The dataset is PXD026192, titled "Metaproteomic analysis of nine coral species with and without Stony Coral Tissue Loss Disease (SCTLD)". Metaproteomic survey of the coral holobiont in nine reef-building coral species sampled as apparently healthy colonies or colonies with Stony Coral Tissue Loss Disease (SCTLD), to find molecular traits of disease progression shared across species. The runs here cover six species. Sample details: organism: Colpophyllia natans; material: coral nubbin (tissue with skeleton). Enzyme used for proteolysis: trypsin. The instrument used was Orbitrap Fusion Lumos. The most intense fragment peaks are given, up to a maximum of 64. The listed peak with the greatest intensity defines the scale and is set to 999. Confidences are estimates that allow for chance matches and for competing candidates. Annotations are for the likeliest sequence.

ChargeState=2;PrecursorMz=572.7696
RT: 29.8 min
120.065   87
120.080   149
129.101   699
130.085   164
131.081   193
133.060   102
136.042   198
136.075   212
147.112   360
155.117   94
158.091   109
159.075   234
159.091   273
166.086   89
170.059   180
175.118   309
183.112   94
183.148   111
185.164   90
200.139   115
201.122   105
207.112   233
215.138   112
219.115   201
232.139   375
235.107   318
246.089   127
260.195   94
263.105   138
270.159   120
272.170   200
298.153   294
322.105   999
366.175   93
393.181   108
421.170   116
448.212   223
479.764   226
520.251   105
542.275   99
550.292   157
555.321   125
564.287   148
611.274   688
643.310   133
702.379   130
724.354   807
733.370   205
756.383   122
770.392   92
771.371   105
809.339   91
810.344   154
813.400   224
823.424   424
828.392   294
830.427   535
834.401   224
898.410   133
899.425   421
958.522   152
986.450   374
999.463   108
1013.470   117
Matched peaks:
175.118	y1
542.275	y4
643.310	y5
771.371	y6
828.392	y7
899.425	y8
1013.470	y9
246.089	b2
158.091	y1-NH3
120.080	F immonium
136.075	Y immonium
Best match: MNAGQTGFYR [90%]
Elemental formula: C49H73N15O15S
Monoisotopic mass: 1143.5131 Da
Mass error: +10.1 ppm